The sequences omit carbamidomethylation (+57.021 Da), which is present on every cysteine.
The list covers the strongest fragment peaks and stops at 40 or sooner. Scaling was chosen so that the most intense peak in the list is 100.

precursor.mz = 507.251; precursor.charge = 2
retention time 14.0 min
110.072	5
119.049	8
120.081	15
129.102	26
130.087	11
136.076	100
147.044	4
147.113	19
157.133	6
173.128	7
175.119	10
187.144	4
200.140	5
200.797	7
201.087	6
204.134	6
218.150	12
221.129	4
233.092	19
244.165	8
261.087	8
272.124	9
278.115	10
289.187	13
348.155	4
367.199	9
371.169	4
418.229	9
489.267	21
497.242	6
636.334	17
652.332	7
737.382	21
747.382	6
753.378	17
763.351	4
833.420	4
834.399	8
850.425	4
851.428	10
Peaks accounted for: immonium Y = 136.08, y1-H2O = 129.10, y1 = 147.11, y7 = 753.38, y1-NH3 = 130.09, y3 = 367.20, y6 = 652.33, y2 = 204.13, y8 = 850.43
Candidate: YPTGEVYGK
Certainty: 0.99
Modified residues: none
Bonds covered: 6 of 8
Protein: Cuticular protein 27 precursor (725509, A0A7M6W8L3)
Neutral mass: 1012.487 Da
Order taken from the database: G4-V6
Probably co-isolated: YNTFAEAAK (2+), giving y2 = 218.15, b2 = 278.12, y3 = 289.19, y4 = 418.23, y5 = 489.27, y6 = 636.33, y7 = 737.38, y8 = 851.43

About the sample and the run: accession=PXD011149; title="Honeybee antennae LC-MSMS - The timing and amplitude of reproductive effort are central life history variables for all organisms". The analysed material came from Apis mellifera. The sample was digested using trypsin. Data were collected on Q Exactive.